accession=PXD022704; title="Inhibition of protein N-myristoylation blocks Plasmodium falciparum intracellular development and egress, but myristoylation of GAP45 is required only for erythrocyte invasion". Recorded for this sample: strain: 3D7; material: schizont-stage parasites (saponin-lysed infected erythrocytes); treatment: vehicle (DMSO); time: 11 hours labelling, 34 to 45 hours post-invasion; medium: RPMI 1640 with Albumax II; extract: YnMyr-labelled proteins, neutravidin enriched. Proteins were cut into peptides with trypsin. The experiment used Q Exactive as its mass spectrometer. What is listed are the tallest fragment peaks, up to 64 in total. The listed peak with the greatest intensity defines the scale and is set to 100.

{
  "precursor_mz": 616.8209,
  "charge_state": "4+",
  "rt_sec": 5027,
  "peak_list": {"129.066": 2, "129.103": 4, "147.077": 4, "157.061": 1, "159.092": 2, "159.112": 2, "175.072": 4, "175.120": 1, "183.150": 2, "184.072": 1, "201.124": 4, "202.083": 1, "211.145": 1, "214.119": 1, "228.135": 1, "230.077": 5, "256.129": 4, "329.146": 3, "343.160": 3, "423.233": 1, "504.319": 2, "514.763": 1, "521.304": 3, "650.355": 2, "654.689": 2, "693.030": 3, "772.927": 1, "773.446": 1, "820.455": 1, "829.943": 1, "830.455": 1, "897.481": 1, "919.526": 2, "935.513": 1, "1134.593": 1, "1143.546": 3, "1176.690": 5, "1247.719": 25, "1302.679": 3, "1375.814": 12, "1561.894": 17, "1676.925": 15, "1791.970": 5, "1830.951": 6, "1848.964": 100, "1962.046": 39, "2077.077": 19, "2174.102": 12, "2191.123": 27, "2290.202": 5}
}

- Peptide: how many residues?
  A total of 22 residues.

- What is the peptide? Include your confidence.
  - SSVNDIGDDWKATRVGINIFTR | 99%

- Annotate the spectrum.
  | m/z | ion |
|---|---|
| 147.08 | a2 |
| 157.06 | b2-18 |
| 159.09 | Imm-W |
| 175.07 | b2 |
| 175.12 | y1 |
| 202.08 | internal-ND-28 |
| 214.12 | internal-VN |
| 228.14 | internal-IN |
| 230.08 | internal-ND |
| 256.13 | b3-18 |
| 329.15 | internal-VND |
| 343.16 | internal-NDI |
| 423.23 | y3 |
| 521.30 | y13^3 |
| 650.36 | y5 |
| 654.69 | y17^3 |
| 693.03 | y18^3 |
| 772.93 | y13-17^2 |
| 820.46 | y7 |
| 830.46 | y14-17^2 |
| 919.53 | y8 |
| 1176.69 | y10 |
| 1247.72 | y11 |
| 1375.81 | y12 |
| 1561.89 | y13 |
| 1676.93 | y14 |
| 1791.97 | y15 |
| 1830.95 | y16-18 |
| 1848.96 | y16 |
| 1962.05 | y17 |
| 2077.08 | y18 |
| 2174.10 | y19-17 |
| 2191.12 | y19 |
| 2290.20 | y20 |

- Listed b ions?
  b2.

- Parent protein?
  Avidin (AVD, P02701, Gallus gallus), residues 125 to 146.